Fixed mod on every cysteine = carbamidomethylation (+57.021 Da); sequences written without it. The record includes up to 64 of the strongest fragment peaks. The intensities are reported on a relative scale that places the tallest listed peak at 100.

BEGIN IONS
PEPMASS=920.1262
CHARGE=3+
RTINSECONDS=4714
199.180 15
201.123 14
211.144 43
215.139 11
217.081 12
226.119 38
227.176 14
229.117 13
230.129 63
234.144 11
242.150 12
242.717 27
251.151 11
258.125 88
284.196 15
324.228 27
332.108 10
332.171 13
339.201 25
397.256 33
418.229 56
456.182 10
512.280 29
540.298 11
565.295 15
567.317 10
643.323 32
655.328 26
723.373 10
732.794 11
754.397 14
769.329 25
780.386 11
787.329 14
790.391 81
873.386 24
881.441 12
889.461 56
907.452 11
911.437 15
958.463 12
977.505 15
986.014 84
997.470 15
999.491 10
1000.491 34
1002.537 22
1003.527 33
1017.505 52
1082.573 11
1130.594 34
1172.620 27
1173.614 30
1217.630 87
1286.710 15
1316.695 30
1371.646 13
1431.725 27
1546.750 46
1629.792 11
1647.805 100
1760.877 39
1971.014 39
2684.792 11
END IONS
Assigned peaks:
m/z 397.256: y3+ +HLK
m/z 512.280: y4+ +D
m/z 643.323: y5+ +M
m/z 790.391: y6+ +F
m/z 889.461: y7+ +V
m/z 1017.505: y8+ +Q
m/z 1130.594: y9+ +L
m/z 1217.630: y10+ +S
m/z 1316.695: y11+ +V
m/z 1431.725: y12+ +D
m/z 1546.750: y13+ +D
m/z 1647.805: y14+ +T
m/z 1760.877: y15+ +L
m/z 1971.014: y17+ +PI
m/z 986.014: y17++
m/z 258.125: b2+ +AW
m/z 787.329: b8+
m/z 997.470: b10+ +PI
m/z 999.491: y8-H2O+
m/z 1000.491: y8-NH3+
m/z 1629.792: y14-H2O+
m/z 977.505: y17-NH3++
m/z 769.329: b8-H2O+
m/z 230.129: a2+
m/z 199.180: int. IL-CO
m/z 201.123: int. SL
m/z 211.144: int. PI
m/z 215.139: int. LT
m/z 217.081: int. ES
m/z 226.119: int. GAP
m/z 227.176: int. IL
m/z 242.150: int. LQ
m/z 251.151: int. HL
m/z 324.228: int. PIL
m/z 332.108: int. TDD
m/z 339.201: int. GAPI
m/z 540.298: int. PILTD
m/z 655.328: int. PILTDD
Proposed sequence: AWGQESGAPILTDDVSLQVFMDHLK as its M+1 isotope (probable)
PTMs: none
Elemental formula: C123H189N31O39S
Theoretical neutral mass: 2756.3480 Da
Explained intensity: 74%
Taxon: Homo sapiens
Order not fixed by the main ion series: A1-W2, G3-A8, P9-I10, H23-K25

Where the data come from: The sample is from Homo sapiens. Experimental condition: strain: HCA2-hTert; material: primary fibroblasts; genotype: ATG7 knockout; treatment: heavy SILAC labeling (13C6 Arg, 13C6 Lys); time: 2 days of labeling; medium: SILAC MEM with 15% dialyzed FBS; setting: confluent quiescent culture. Frag. method: HCD.